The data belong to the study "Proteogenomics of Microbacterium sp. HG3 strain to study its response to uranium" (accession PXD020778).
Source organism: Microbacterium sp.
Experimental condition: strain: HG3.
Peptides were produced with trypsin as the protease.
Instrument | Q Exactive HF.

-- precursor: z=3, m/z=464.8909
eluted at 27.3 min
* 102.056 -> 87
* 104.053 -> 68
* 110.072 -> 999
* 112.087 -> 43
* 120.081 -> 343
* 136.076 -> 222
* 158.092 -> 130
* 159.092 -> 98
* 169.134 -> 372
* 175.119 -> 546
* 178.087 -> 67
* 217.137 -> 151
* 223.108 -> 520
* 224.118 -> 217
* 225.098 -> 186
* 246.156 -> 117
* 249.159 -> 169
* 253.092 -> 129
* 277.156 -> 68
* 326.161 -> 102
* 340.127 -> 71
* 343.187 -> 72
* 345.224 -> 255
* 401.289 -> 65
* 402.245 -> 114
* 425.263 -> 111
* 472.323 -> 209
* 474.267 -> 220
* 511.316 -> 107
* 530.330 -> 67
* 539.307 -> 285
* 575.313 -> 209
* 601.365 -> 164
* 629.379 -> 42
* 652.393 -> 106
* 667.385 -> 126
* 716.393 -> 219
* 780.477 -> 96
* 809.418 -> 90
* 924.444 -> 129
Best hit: LMSHDSFTEVAR (confidence 0.99)
Molecular formula: C59H93N17O20S; Monoisotopic mass: 1391.6503 Da; Precursor error: +0.4 ppm; Backbone bonds with an ion: 7 of 11; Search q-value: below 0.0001; Observed mass: 1391.651 Da; Residues whose order the peaks leave open: L1-H4, S6-F7
Explained peaks:
102.06  imm E
104.05  imm M
110.07  imm H
112.09  imm R-NH3
120.08  imm F
158.09  y1-NH3
175.12  y1
217.14  a2
225.10  int(SH)
246.16  y2
253.09  int(HD)
340.13  int(SHD)
345.22  y3
474.27  y4
575.31  y5
809.42  y7
924.44  y8
Apparently also in the isolation window: WRPVHDEALLR (3+), giving b2 343.19, y3 401.29, y4 472.32, b4 539.31, y5 601.37, y6 716.39